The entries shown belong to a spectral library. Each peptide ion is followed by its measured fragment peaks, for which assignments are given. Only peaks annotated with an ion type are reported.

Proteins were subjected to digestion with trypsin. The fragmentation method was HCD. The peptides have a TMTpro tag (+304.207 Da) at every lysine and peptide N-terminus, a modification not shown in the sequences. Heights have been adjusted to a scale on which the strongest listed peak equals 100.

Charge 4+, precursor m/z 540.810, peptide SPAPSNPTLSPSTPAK
141.1017/8 [internal PA-CO]
169.0965/7 [internal PA]
281.1235/11 [internal PSN-H2O]
299.1340/9 [internal PSN]
305.2134/23 [intact tag]
310.2075/66 [y(3)^2]
351.7259/7 [y(4)-H2O^2]
392.2455/31 [b(1)]
399.2228/8 [internal PTLS]
451.3186/80 [y(1)]
522.3555/54 [y(2)]
532.3401/13 [a(3)]
560.3349/100 [b(3)]
619.4082/58 [y(3)]
726.4080/7 [b(5)-H2O]
744.4185/11 [b(5)]
858.4606/31 [b(6)]
904.5388/7 [y(6)]
Reliability: 0.99